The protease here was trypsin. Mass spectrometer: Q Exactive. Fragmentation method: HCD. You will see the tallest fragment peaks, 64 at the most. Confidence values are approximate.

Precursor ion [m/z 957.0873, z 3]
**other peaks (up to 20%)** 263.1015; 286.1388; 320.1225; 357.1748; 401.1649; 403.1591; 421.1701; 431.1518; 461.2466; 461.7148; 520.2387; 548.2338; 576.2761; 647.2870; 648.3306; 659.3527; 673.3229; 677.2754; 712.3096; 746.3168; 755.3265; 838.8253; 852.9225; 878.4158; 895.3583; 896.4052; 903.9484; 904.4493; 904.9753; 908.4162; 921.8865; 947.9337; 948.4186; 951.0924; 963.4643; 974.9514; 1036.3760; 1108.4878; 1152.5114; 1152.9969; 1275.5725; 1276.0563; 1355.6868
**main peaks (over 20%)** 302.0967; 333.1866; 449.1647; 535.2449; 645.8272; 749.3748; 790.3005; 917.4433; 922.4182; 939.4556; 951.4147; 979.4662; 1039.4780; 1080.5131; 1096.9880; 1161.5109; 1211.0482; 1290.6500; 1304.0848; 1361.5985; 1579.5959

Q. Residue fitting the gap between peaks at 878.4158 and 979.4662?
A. The two peaks differ by 101.0504; this matches threonine (T), residue mass 101.0477.

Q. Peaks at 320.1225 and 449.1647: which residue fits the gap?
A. A residue mass of 129.0426, that of glutamate (E), matches the observed gap of 129.0422.

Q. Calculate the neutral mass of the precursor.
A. 2868.240 Da, found by subtracting 1.00728 from the m/z and multiplying the difference by 3.

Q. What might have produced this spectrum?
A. FN[Deamidated]GEVEDEDEREEPITTETLSDGTR
Estimated confidence: firm

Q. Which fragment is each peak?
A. 333.1866 (y3); 535.2449 (y5); 648.3306 (y6); 749.3748 (y7); 878.4158 (y8); 979.4662 (y9); 1080.5131 (y10); 1290.6500 (y12); 645.8272 (y12 2+); 852.9225 (y15 2+); 917.4433 (y16 2+); 974.9514 (y17 2+); 1039.4780 (y18 2+); 1096.9880 (y19 2+); 1161.5109 (y20 2+); 1211.0482 (y21 2+); 1275.5725 (y22 2+); 1304.0848 (y23 2+); 1361.5985 (y24 2+); 263.1015 (b2); 320.1225 (b3); 449.1647 (b4); 548.2338 (b5); 677.2754 (b6); 1036.3760 (b9); 1579.5959 (b13); 790.3005 (b13 2+); 838.8253 (b14 2+); 1152.5114 (y20-H2O 2+); 1152.9969 (y20-NH3 2+); 431.1518 (b4-H2O); 421.1701 (a4); 520.2387 (a5); 951.0924 (precursor-H2O 3+); 951.4147 (precursor-NH3 3+); 286.1388 (internal-GEV); 302.0967 (internal-N[Deamidated]GE); 401.1649 (internal-N[Deamidated]GEV)

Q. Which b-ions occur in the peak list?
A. b2, b3, b4, b5, b6, b9, b13 and b14.

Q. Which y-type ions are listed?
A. y3, y5, y6, y7, y8, y9, y10, y12, y15, y16, y17, y18, y19, y20, y21, y22, y23 and y24.

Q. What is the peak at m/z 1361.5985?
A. Ion: y24 2+. m/z: 1361.5985. Corresponds to the last 24 residues (NGEVEDEDEREEPITTETLSDGTR), charge 2+.